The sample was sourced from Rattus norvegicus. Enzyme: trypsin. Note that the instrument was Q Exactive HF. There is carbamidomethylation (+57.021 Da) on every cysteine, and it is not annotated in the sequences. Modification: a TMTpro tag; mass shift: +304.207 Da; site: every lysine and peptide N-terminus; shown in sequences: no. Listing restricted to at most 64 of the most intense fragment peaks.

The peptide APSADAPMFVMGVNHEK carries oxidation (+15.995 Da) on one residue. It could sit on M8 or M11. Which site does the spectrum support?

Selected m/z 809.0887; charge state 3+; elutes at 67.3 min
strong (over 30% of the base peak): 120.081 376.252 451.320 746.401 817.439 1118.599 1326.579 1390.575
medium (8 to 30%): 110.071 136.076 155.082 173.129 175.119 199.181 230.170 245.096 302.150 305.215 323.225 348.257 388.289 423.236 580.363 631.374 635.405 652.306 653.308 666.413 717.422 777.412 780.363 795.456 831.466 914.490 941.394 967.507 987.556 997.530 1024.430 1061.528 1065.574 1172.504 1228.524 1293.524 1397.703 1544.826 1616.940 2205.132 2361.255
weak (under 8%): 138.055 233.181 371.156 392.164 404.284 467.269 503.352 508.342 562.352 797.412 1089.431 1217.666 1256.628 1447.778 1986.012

The site of modification is M8; the peptide is APSADAPM[+15.9949]FVMGVNHEK. Supporting ion data: b8 at 1061.528, y7 at 1118.599 and y8 at 1217.666. Fit: M8, not M11.

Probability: 99%
Fragment assignments: 110.071: H immonium | 120.081: F immonium | 245.096: internal PM[+15.9949] | 305.215: cleaved tag | 348.257: a1 | 371.156: internal PSAD | 376.252: b1 | 392.164: internal PM[+15.9949]F | 451.320: y1 | 562.352: y2-18 | 580.363: y2 | 631.374: b4 | 717.422: y3 | 746.401: b5 | 817.439: b6 | 831.466: y4 | 914.490: b7 | 987.556: y6 | 997.530: b8-64 | 1061.528: b8 | 1118.599: y7 | 1217.666: y8 | 1447.778: y10-64 | 1544.826: y11-64 | 1986.012: y16-64